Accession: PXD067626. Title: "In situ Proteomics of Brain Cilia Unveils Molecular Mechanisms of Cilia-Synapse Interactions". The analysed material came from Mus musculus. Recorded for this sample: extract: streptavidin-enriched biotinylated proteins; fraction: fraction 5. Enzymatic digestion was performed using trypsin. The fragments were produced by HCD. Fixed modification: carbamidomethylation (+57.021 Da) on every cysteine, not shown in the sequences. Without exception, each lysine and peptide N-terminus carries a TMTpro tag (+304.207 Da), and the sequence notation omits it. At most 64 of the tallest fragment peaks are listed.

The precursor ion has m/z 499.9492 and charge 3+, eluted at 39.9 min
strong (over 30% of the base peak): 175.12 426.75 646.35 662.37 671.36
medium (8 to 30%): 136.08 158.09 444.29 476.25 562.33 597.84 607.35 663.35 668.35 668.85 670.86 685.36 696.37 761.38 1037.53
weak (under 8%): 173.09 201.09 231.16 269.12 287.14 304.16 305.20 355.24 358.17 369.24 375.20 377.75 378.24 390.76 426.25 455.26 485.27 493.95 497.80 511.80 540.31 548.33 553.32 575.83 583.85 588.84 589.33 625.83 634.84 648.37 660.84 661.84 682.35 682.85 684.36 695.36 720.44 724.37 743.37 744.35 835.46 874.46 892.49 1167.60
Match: RYLDGLTAER (prob. 0.99)
Matched intensity: 60%
Taxon: Homo sapiens
Neutral mass: 1496.826 Da
Fragment matches:
y1+ 175.12
y2+ 304.16
y3+ 375.20
y4+ 476.25
y5+ 589.33
y6+ 646.35
y7+ 761.38
y8+ 874.46
y9+ 1037.53
b1++ 231.16
b3++ 369.24
b4++ 426.75
b5++ 455.26
b6++ 511.80
b7++ 562.33
b8++ 597.84
b9++ 662.37
y1-NH3+ 158.09
y2-NH3+ 287.14
y3-NH3+ 358.17
y7-H2O+ 743.37
y7-NH3+ 744.35
b2-NH3+ 607.35
b3-NH3+ 720.44
b4-NH3+ 835.46
b5-NH3+ 892.49
b7-H2O++ 553.32
b8-H2O++ 588.84
precursor-H2O+++ 493.95
TA internal 173.09
AE internal 201.09
imm(Y) 136.08